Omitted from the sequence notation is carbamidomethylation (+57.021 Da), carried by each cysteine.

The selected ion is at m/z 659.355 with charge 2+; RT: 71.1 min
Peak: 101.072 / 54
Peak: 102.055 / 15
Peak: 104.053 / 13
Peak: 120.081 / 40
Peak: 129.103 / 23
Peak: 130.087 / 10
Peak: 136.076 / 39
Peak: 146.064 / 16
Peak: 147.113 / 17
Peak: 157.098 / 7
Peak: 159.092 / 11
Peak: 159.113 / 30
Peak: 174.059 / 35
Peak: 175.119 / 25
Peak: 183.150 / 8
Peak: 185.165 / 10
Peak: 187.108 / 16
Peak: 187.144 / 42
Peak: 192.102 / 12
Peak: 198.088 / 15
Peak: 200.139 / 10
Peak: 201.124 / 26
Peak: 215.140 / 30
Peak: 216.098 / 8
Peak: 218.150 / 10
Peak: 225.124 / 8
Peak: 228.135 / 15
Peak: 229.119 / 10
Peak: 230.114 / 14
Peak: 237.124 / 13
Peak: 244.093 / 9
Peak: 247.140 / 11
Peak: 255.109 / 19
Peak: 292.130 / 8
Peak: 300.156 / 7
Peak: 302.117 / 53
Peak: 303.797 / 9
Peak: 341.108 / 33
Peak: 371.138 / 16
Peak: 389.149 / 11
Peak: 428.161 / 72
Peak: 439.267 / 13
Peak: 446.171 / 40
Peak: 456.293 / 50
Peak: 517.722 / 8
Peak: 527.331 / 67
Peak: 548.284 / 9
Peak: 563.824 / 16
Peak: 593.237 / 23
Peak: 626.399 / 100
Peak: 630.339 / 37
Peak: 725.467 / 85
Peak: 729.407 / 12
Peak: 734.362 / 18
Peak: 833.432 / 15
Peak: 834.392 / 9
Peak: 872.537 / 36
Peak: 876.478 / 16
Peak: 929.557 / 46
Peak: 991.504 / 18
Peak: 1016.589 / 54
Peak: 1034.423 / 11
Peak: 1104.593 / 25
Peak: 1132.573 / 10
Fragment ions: imm. Q 101.072, imm. M 104.053, imm. F 120.081, a_1 146.064, b_1 174.059, y_1 175.119, internal-QS-H2O 198.088, internal-QS 216.098, internal-SGF 292.130, b_2 302.117, b_3-H2O 371.138, b_3 389.149, b_4-H2O 428.161, y_4-NH3 439.267, b_4 446.171, y_4 456.293, y_5 527.331, y_11-H2O++ 563.824, b_5 593.237, y_6 626.399, y_7 725.467, y_8 872.537, y_9 929.557, y_10 1016.589
First choice: [Acetyl]-MQSGFVVAPAIR
Reliability: secure, 99%
Monoisotopic mass: 1316.6911 Da; Share of listed intensity explained: 58%; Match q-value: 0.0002; Protein match: Calcium-activated potassium channel subunit beta-4-like (LOC116303791, A0A6P8ISQ3); Protein positions: 1-12; Observed mass: 1316.695 Da; Order taken from the database: P9-I11

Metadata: The sample under study is from Actinia fragacea. Digestion of the proteins employed trypsin. Run on Q Exactive HF, fragmented with HCD.